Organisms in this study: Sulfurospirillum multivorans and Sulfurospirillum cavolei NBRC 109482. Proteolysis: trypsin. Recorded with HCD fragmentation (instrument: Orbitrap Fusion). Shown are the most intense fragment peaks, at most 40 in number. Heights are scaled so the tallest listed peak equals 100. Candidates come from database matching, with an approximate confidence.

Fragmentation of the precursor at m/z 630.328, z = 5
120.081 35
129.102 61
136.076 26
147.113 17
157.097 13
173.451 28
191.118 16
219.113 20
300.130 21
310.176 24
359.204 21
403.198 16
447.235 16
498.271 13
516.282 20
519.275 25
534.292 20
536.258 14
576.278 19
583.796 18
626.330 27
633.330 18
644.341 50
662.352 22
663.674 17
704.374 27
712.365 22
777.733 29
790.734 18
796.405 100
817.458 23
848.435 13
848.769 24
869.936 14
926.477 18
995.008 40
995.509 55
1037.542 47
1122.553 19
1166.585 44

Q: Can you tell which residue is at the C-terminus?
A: Lysine (K)

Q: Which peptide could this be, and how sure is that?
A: FATTLAGVGGNAVHLDSLSAVEGYIKEHYK
ID confidence: very strong
Runners-up: nothing close

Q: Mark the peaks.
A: 120.081 is immonium F, 129.102 is y1-H2O, 136.076 is immonium Y, 147.113 is y1, 157.097 is int(GV), 191.118 is a2, 219.113 is b2, 300.130 is int(GGNA), 310.176 is y2, 403.198 is b4-H2O, 447.235 is y3, 516.282 is b5-H2O, 519.275 is y8++, 534.292 is b5, 576.278 is y4, 583.796 is y9++, 633.330 is y10++, 644.341 is b7-H2O, 662.352 is b7, 663.674 is y17+++, 704.374 is y5, 712.365 is y12++, 796.405 is y22+++, 817.458 is y6, 848.435 is y24+++, 848.769 is y24+++ 13C, 869.936 is y15++, 926.477 is y16++, 995.008 is y17++, 995.509 is y17++ 13C, 1037.542 is y8, 1166.585 is y9

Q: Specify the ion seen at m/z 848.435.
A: m/z 848.435 represents y24+++, namely the last 24 residues (GVGGNAVHLDSLSAVEGYIKEHYK), charge 3+.

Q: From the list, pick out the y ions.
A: y1, y2, y3, y4, y5, y6, y8, y9, y10, y12, y15, y16, y17, y22 and y24.

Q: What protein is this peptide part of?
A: Lactate utilization protein C (SMUL_1035, A0AA86AKL3, Sulfurospirillum multivorans), residues 40 to 69.